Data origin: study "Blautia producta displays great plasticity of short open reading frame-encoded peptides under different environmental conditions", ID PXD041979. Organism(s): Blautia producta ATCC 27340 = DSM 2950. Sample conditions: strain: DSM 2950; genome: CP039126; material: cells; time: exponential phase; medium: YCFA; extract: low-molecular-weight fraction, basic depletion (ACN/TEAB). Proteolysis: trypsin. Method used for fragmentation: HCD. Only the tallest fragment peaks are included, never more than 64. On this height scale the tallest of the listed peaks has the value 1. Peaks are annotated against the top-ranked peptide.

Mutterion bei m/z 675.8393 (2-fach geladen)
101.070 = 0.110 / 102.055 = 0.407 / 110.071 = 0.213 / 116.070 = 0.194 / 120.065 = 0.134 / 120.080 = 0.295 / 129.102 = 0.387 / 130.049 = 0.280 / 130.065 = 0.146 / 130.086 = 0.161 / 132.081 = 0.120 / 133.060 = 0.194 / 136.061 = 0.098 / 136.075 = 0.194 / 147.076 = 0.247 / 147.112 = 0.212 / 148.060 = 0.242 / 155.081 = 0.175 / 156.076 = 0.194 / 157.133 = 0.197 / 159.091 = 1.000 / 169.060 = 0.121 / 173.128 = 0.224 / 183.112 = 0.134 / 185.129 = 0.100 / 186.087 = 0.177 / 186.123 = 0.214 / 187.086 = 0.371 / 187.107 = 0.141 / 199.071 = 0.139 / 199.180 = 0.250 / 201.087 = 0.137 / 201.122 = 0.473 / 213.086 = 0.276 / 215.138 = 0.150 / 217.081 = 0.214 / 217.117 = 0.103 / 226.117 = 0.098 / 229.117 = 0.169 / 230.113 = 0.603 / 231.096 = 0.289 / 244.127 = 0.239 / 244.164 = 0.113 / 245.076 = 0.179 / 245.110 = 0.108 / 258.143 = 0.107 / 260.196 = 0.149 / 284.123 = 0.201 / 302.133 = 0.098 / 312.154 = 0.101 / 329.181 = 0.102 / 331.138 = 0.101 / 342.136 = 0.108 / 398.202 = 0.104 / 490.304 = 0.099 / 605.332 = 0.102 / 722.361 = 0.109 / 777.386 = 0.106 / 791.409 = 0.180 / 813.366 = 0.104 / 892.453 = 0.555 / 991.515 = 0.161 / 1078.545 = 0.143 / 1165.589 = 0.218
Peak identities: 147.11 [y_1 +K], 260.20 [y_2 +L], 490.30 [y_4 +MV], 605.33 [y_5 +N(deam)], 791.41 [y_6 +W], 892.45 [y_7 +T], 1165.59 [y_10 +SSV], 186.09 [b_2 +AN], 129.10 [y_1-H2O], 130.09 [y_1-NH3], 169.06 [b_2-NH3], 342.14 [b_4-H2O], 159.09 [immonium W]
Candidate peptides:
1) ANSSVTWN(deam)MVLK (high, 99%)
Elemental formula: C59H95N15O19S | Monoisotopic mass: 1349.6649 Da | Protein: WxL domain-containing protein (GXM18_15590, A0ABX6JDN2) | Protein positions: 101-112 | Taxon: Blautia producta | Measured neutral mass: 1349.664 Da